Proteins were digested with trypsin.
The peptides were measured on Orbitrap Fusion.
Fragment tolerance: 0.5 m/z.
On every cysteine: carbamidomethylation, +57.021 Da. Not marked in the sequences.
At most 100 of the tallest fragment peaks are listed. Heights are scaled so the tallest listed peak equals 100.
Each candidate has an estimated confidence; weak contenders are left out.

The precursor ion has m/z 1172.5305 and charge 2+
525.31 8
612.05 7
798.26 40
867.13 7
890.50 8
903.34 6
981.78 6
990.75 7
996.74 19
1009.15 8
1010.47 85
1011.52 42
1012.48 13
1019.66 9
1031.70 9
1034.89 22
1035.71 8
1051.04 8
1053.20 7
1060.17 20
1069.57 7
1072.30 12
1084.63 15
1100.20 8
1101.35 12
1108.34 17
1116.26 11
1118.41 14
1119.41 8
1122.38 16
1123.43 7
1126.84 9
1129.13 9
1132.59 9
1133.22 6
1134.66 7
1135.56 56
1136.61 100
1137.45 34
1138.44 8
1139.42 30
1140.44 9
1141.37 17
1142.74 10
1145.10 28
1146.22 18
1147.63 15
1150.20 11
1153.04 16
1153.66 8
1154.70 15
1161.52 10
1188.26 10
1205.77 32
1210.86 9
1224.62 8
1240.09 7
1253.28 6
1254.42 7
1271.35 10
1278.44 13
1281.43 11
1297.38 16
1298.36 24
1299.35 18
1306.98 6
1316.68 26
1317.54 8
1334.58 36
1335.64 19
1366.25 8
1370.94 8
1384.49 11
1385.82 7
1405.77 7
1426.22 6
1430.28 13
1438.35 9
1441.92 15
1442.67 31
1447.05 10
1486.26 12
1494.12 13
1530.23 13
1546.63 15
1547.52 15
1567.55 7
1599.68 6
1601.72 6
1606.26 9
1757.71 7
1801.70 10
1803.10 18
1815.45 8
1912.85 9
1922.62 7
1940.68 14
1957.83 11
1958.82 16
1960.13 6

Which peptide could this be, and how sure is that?
SVEVQSDSAGSSAEPDPQSVDPR - 0.99

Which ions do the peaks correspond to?
* 525.31 = b5-18
* 798.26 = y7
* 903.34 = b9
* 1010.47 = y9
* 1011.52 = y9 13C
* 1129.13 = y22^2
* 1134.66 = b12
* 1139.42 = y10
* 1140.44 = y10 13C
* 1205.77 = b13
* 1297.38 = y12
* 1316.68 = b14-18
* 1334.58 = b14
* 1335.64 = b14 13C
* 1384.49 = y13
* 1546.63 = b16
* 1547.52 = b16 13C
* 1599.68 = y16
* 1801.70 = y18
* 1912.85 = y19-17
* 1957.83 = b20
* 1958.82 = b20 13C

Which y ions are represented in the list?
y7, y9, y10, y12, y13, y16, y18 and y22.